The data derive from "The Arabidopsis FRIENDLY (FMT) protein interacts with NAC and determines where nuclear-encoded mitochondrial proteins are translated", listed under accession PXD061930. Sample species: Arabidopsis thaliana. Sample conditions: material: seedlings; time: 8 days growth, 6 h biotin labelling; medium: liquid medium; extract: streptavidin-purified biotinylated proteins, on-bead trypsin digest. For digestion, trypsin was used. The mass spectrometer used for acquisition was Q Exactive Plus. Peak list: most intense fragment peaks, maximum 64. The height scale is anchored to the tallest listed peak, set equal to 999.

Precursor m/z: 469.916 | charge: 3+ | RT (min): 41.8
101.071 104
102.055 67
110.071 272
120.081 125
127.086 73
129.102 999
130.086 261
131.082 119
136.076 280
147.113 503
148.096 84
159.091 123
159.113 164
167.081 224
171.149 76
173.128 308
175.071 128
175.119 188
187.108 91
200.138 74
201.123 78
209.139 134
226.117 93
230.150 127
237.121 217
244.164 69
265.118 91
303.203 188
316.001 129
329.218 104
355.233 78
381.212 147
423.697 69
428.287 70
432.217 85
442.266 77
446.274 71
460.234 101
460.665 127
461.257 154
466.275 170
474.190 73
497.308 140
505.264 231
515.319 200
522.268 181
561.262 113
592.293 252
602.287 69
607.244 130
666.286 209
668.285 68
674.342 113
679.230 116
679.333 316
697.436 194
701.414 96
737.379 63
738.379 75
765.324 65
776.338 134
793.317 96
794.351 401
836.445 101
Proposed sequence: TKVVSVDSSSDGVK
Confidence in the match: 99%
Alternatives: none
Calculated monoisotopic mass: 1406.7253 Da
Intensity explained: 39%
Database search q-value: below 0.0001
Observed mass: 1406.726 Da
Order not shown by the fragments: T1-K2, S10-D11, G12-V13
Fragment ions:
101.071 104 unknown
102.055 67 unknown
110.071 272 unknown
120.081 125 unknown
127.086 73 unknown
129.102 999 y(1)-H2O+
130.086 261 y(1)-NH3+
131.082 119 unknown
136.076 280 unknown
147.113 503 y(1)+
148.096 84 unknown
159.091 123 unknown
159.113 164 unknown
167.081 224 unknown
171.149 76 unknown
173.128 308 unknown
175.071 128 unknown
175.119 188 unknown
187.108 91 unknown
200.138 74 unknown
201.123 78 unknown
209.139 134 unknown
226.117 93 unknown
230.150 127 b(2)+
237.121 217 unknown
244.164 69 unknown
265.118 91 unknown
303.203 188 y(3)+
316.001 129 unknown
329.218 104 b(3)+
355.233 78 unknown
381.212 147 unknown
423.697 69 unknown
428.287 70 b(4)+
432.217 85 unknown
442.266 77 unknown
446.274 71 unknown
460.234 101 unknown
460.665 127 unknown
461.257 154 unknown
466.275 170 unknown
474.190 73 unknown
497.308 140 b(5)-H2O+
505.264 231 y(5)+
515.319 200 b(5)+
522.268 181 unknown
561.262 113 unknown
592.293 252 y(6)+
602.287 69 unknown
607.244 130 unknown
666.286 209 unknown
668.285 68 unknown
674.342 113 unknown
679.230 116 unknown
679.333 316 y(7)+
697.436 194 unknown
701.414 96 unknown
737.379 63 unknown
738.379 75 unknown
765.324 65 unknown
776.338 134 y(8)-H2O+
793.317 96 unknown
794.351 401 y(8)+
836.445 101 unknown